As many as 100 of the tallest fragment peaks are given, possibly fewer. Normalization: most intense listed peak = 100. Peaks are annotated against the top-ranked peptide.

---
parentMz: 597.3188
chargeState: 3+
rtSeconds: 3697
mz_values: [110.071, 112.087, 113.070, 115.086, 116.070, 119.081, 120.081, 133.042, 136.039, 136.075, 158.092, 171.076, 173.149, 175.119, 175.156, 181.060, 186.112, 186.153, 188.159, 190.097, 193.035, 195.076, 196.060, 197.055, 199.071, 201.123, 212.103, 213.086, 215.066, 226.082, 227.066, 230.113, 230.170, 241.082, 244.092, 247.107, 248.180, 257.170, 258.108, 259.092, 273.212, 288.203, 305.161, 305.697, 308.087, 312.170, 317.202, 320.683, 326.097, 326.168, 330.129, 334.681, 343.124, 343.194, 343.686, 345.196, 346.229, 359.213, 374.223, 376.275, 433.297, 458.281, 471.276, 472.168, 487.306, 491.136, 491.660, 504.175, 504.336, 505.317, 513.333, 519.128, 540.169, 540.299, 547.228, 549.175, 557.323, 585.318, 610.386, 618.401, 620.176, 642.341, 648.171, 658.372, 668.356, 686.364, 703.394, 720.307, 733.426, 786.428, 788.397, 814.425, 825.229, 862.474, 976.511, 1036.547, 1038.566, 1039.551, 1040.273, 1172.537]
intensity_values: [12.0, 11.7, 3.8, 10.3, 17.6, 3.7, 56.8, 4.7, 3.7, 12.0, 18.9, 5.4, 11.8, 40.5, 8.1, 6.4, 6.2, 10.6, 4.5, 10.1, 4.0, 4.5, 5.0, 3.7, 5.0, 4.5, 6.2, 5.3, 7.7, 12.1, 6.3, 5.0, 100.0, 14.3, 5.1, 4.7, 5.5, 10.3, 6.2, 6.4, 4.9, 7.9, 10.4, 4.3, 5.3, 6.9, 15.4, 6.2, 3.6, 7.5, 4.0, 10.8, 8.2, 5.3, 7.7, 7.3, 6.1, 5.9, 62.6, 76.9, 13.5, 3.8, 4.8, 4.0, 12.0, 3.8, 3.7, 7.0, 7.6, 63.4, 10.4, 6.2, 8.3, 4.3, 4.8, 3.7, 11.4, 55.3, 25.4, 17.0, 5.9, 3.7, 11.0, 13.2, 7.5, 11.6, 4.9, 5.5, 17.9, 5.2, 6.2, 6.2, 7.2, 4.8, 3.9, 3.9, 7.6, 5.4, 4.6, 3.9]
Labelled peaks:
* 230.17 = intact tag
* 317.20 = b(1)
* 346.23 = a(2)
* 374.22 = b(2)
* 376.28 = y(1)
* 471.28 = b(3)
* 487.31 = y(2)-H2O
* 505.32 = y(2)
* 557.32 = a(4)
* 585.32 = b(4)
* 618.40 = y(3)
* 658.37 = a(5)
* 668.36 = b(5)-H2O
* 686.36 = b(5)
* 733.43 = y(4)
* 786.43 = a(6)
* 814.43 = b(6)
* 862.47 = y(5)
* 976.51 = y(6)
* 1172.54 = b(9)
Interpretation: [+229.1629]-SGPNTQNEDIEK[+229.1629] (prob. 0.99)
Modifications: a TMT 6/10/11-plex tag on the N-terminus and a TMT 6/10/11-plex tag on K12
Formula: C69[13C]8H126N18[15N]2O28
Calculated mass: 1788.9260 Da
Error: +4.8 ppm
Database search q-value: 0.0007
Species: Homo sapiens
Observed mass: 1788.935 Da
Order not shown by the fragments: none

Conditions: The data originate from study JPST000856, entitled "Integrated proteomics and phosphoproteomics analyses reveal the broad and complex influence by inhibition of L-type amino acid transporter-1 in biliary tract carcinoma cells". The sample derives from Homo sapiens. Sample details: strain: HuCCT1; material: biliary tract cancer cells; extract: whole proteome. Proteins were subjected to digestion with trypsin. MS instrument: Q Exactive.